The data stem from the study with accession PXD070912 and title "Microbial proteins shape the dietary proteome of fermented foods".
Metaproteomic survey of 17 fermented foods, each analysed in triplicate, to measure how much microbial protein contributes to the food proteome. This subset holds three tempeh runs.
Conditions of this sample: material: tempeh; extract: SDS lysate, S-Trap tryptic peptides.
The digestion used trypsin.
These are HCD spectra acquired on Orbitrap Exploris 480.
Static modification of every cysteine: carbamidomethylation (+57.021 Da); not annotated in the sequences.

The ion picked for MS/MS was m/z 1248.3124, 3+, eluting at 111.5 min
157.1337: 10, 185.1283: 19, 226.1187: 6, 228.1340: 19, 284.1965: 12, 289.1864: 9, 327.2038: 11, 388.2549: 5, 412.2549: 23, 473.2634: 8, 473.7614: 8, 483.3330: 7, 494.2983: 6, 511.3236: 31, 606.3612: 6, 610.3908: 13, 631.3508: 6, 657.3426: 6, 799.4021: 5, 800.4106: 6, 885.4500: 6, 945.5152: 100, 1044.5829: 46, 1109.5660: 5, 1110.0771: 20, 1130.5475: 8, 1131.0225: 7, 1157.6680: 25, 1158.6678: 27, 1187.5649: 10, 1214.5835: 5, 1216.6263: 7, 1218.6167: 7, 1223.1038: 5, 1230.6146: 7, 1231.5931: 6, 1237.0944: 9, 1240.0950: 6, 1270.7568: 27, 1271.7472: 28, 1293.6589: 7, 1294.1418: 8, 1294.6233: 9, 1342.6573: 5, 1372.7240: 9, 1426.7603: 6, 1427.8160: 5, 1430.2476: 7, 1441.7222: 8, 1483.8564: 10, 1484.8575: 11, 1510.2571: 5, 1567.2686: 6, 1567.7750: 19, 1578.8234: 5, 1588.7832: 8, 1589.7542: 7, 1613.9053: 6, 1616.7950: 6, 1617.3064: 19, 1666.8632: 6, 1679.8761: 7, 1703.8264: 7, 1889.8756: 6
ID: ALVQVVN(deam)CN(deam)GERVFDGELQEGGVLIVPQNFAVAAK
Conf.: 98%
Molecular formula: C165H264N44O53S
Calculated monoisotopic mass: 3741.9036 Da
Error: +3.1 ppm
Share of listed intensity explained: 71%
Order not fixed by the main ion series: A1-L2, N7-C8, N9-R12, G16-E17, L18-E20, P27-N29, F30-A31, A33-K35
Peak identities: {"289.19": "y3", "388.25": "y4", "606.36": "y6", "945.52": "y9", "473.26": "y9 2+", "1044.58": "y10", "1157.67": "y11", "1270.76": "y12", "1483.86": "y15", "1567.27": "y29 2+", "1616.80": "y30 2+", "185.13": "b2", "284.20": "b3", "412.25": "b4", "511.32": "b5", "610.39": "b6", "885.45": "b8", "1342.66": "b12", "1441.72": "b13", "1588.78": "b14", "1703.83": "b15", "1889.88": "b17", "1130.55": "b20 2+", "1187.56": "b22 2+", "1237.09": "b23 2+", "494.30": "b5-NH3", "157.13": "a2", "226.12": "int PQ", "228.13": "int VQ", "327.20": "int VQV", "473.76": "y9 2+ isotope", "1158.67": "y11 isotope", "1484.86": "y15 isotope", "1567.78": "y29 2+ isotope", "1617.31": "y30 2+ isotope"}